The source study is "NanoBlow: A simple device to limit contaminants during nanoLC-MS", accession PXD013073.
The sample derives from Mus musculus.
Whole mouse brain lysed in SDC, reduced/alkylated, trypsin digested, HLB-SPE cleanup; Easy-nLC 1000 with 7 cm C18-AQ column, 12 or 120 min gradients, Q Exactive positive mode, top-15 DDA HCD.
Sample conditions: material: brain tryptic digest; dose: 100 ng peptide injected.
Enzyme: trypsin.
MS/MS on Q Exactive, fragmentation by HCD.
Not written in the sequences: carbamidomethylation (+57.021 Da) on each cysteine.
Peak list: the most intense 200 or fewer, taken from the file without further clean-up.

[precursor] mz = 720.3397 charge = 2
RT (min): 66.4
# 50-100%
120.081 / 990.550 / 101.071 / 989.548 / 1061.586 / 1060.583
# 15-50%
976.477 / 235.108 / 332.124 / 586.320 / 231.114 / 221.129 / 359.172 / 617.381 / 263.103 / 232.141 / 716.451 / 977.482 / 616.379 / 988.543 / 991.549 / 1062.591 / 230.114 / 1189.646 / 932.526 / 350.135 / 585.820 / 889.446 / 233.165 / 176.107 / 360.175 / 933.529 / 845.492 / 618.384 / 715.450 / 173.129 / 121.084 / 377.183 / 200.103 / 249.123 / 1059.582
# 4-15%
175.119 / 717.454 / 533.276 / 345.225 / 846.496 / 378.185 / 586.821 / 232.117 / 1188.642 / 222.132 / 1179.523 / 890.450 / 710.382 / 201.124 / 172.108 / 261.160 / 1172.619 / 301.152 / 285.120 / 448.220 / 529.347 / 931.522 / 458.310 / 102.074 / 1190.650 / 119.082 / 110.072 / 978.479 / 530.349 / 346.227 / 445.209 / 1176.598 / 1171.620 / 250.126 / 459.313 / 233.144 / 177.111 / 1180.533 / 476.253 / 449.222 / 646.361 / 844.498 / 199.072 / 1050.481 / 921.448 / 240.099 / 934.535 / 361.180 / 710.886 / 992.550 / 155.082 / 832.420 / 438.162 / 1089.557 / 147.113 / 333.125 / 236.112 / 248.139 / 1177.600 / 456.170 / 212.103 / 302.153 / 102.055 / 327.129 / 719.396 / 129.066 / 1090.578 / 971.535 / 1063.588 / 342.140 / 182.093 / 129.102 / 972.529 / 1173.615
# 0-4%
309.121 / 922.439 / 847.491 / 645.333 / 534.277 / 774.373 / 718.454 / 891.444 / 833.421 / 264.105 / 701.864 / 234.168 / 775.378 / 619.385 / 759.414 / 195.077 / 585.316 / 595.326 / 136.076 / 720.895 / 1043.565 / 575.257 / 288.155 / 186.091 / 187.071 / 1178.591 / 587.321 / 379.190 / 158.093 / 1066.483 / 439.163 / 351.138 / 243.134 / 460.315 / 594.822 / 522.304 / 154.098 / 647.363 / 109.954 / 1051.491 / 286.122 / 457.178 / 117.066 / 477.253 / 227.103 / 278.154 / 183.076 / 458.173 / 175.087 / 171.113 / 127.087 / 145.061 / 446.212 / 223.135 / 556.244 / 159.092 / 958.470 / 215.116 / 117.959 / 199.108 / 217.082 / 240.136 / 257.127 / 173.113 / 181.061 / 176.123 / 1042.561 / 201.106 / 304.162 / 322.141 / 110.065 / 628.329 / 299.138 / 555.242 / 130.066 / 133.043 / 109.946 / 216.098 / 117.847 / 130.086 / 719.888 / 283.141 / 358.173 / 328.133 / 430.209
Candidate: FLEEFENNLER
Confidence in the match: 90%
Other contenders: nothing close
Elemental formula: C64H94N16O22; Calculated mass: 1438.6729 Da; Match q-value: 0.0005; Stretches of unproven order: F1-L2, N7-L9
Ion assignments: 102.055 is Imm-E, 120.081 is Imm-F, 121.084 is Imm-F isotope, 158.093 is y1-NH3, 175.119 is y1, 176.123 is y1 isotope, 233.165 is a2, 234.168 is a2 isotope, 261.160 is b2, 304.162 is y2, 645.333 is y5, 774.373 is y6, 775.378 is y6 isotope, 921.448 is y7, 1050.481 is y8, 1051.491 is y8 isotope, 1179.523 is y9, 1180.533 is y9 isotope